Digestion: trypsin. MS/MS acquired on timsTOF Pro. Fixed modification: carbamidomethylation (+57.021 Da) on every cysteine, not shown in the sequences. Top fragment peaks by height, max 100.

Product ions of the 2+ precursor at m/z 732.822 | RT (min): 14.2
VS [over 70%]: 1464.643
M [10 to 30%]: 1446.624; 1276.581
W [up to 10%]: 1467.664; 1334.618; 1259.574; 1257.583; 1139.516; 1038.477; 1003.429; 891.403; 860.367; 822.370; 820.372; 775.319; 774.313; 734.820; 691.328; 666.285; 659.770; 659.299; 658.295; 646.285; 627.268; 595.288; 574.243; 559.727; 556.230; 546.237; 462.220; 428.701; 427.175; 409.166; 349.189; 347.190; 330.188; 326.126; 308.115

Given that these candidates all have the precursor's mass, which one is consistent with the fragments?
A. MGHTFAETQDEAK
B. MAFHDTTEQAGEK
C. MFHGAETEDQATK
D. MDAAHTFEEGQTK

A

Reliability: confident
Annotation: precursor (1464.643); y11 (1276.581); y9 (1038.477); y10 (1139.516); y8 (891.403); b4 (427.175); y7 (820.372); y4 (462.220); b5 (574.243); b3 (326.126); b6-H2O (627.268); b3-H2O (308.115); b7 (774.313); b12++ (659.770); b4-H2O (409.166); y3 (347.190); b10++ (559.727); y12-H2O++ (658.295); y6 (691.328); b9 (1003.429); b5-H2O (556.230)